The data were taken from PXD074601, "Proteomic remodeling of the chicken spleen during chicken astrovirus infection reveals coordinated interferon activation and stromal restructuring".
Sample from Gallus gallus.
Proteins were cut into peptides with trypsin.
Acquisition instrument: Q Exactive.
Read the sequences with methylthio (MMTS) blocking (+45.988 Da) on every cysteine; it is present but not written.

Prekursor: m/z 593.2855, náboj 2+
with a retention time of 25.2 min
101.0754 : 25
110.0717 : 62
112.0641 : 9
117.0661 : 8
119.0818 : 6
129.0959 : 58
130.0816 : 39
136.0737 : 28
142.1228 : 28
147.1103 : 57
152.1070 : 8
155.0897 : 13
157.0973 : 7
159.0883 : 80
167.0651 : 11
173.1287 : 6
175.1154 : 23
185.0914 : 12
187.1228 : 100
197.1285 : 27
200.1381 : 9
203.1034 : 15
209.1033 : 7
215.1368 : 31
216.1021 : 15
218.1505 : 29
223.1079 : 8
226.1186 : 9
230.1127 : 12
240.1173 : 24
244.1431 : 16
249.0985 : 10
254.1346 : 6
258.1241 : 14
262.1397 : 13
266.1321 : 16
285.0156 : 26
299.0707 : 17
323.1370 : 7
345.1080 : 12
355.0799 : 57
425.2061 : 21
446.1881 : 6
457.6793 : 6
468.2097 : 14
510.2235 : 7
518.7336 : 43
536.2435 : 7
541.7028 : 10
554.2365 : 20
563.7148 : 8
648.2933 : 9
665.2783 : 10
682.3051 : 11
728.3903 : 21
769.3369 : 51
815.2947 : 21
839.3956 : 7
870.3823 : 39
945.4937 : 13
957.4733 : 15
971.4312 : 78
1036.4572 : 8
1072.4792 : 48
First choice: ITTTSQEYDK [0.99]
Mods: none
Molecular formula: C50H80N12O21
Monoisotopic mass: 1184.5561 Da
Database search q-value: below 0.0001
Organism: Gallus gallus
Residues the ladder does not order: Q6-E7
What each peak is:
101.0754 : 25 = none
110.0717 : 62 = none
112.0641 : 9 = none
117.0661 : 8 = none
119.0818 : 6 = none
129.0959 : 58 = none
130.0816 : 39 = none
136.0737 : 28 = immonium Y
142.1228 : 28 = none
147.1103 : 57 = y1
152.1070 : 8 = none
155.0897 : 13 = none
157.0973 : 7 = none
159.0883 : 80 = none
167.0651 : 11 = none
173.1287 : 6 = none
175.1154 : 23 = none
185.0914 : 12 = none
187.1228 : 100 = none
197.1285 : 27 = b2-H2O
200.1381 : 9 = none
203.1034 : 15 = none
209.1033 : 7 = none
215.1368 : 31 = b2
216.1021 : 15 = none
218.1505 : 29 = none
223.1079 : 8 = none
226.1186 : 9 = none
230.1127 : 12 = none
240.1173 : 24 = none
244.1431 : 16 = none
249.0985 : 10 = none
254.1346 : 6 = none
258.1241 : 14 = none
262.1397 : 13 = y2
266.1321 : 16 = none
285.0156 : 26 = none
299.0707 : 17 = none
323.1370 : 7 = none
345.1080 : 12 = none
355.0799 : 57 = none
425.2061 : 21 = y3
446.1881 : 6 = internal TSQE
457.6793 : 6 = none
468.2097 : 14 = none
510.2235 : 7 = none
518.7336 : 43 = none
536.2435 : 7 = none
541.7028 : 10 = none
554.2365 : 20 = none
563.7148 : 8 = none
648.2933 : 9 = none
665.2783 : 10 = y5-NH3
682.3051 : 11 = y5
728.3903 : 21 = none
769.3369 : 51 = y6
815.2947 : 21 = none
839.3956 : 7 = none
870.3823 : 39 = y7
945.4937 : 13 = none
957.4733 : 15 = none
971.4312 : 78 = y8
1036.4572 : 8 = none
1072.4792 : 48 = y9